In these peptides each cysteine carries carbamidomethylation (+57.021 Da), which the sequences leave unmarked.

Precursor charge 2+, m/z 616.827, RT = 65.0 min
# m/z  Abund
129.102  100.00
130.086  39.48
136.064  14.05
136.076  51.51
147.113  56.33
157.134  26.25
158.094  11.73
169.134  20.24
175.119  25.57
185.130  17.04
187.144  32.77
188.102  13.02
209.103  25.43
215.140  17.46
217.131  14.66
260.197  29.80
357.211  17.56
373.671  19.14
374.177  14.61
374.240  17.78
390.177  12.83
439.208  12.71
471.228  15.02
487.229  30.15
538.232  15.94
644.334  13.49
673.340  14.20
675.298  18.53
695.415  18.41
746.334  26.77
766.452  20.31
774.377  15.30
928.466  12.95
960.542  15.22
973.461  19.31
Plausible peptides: {"GSQGHAHALNLK": "99%"}
Modifications: none; Theoretical neutral mass: 1231.6422 Da; Bond coverage: 8 of 11; Source protein: Ketol-acid reductoisomerase (NADP(+)) (ilvC, Q1LPX7); Taxon: Cupriavidus metallidurans; Observed mass: 1231.639 Da; Cleavage: one end was not made by the enzyme; Order not fixed by the main ion series: G1-Q3, G4-H5
Fragment ions:
y(1)-H2O 129.102
y(1) 147.113
y(1)-NH3 130.086
b(10)++ 487.229
y(2) 260.197
b(8) 746.334
internal-AL-CO 157.134
internal-HA 209.103
y(7) 766.452
b(10) 973.461
b(8)++ 373.671
b(7) 675.298
y(6) 695.415
y(3) 374.240
y(3)-NH3 357.211
internal-AL 185.130
b(6) 538.232
y(9) 960.542

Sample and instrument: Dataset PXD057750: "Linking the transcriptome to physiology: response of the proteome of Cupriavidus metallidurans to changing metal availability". The sample was taken from Cupriavidus metallidurans CH34. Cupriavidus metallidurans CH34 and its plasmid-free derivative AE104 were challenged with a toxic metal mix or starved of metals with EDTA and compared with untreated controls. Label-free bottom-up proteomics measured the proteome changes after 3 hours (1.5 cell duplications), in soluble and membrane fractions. Experimental condition: medium: Tris-buffered mineral salt medium with sodium gluconate. Cleaved with trypsin. Fragmentation by HCD; spectra measured on Orbitrap Exploris 480.